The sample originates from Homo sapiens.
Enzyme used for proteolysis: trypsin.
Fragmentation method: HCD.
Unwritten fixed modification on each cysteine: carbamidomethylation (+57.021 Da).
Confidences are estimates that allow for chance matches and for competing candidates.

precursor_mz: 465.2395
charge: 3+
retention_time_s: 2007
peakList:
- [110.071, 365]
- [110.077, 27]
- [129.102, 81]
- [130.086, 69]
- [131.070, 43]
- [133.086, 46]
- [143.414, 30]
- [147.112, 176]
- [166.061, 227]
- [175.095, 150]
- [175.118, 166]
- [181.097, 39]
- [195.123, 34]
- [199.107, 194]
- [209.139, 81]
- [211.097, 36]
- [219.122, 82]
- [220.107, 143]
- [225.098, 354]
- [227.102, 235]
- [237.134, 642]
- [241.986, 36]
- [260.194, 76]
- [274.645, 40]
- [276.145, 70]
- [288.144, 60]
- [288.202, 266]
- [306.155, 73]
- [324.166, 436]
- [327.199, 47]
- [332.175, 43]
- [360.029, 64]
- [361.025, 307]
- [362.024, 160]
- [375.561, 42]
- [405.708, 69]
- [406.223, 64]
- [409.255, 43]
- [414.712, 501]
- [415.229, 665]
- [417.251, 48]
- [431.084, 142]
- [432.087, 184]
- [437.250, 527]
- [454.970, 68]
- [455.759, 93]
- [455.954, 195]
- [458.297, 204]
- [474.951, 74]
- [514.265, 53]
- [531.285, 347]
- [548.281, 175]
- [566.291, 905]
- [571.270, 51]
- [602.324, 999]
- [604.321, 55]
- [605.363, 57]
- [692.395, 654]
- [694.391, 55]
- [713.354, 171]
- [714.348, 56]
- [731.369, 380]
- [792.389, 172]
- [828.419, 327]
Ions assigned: 110.071 is imm(H) | 175.118 is y1 | 199.107 is internal-EP-28 | 225.098 is b2 | 227.102 is internal-EP | 274.645 is b5-18^2 | 288.202 is y2 | 306.155 is b3-18 | 324.166 is b3 | 332.175 is b6^2 | 405.708 is y7-18^2 | 409.255 is a4 | 414.712 is y7^2 | 437.250 is b4 | 514.265 is y4-17 | 531.285 is y4 | 548.281 is b5-18 | 566.291 is b5 | 602.324 is y5 | 713.354 is y6-18 | 731.369 is y6 | 792.389 is b7 | 828.419 is y7
Leading candidate: HSVLEPEANQ[+0.9840]IR
Chance of being right: 0.90
Close rivals: HSVLEPEAN[+0.9840]QIR, 0.10
Too few site-determining ions to place the modification firmly.
Modified residues: deamidation on Q10 | Molecular formula: C59H96N18O21 | Calculated monoisotopic mass: 1392.6997 Da | Intensity explained: 56% | Cleavages seen: 9 of 11 | Protein match: E3 ubiquitin-protein ligase TRIM23 (TRIM23, P36406) | Residues: 216-227 | Protein's organism: Homo sapiens | Precursor neutral mass: 1392.697 Da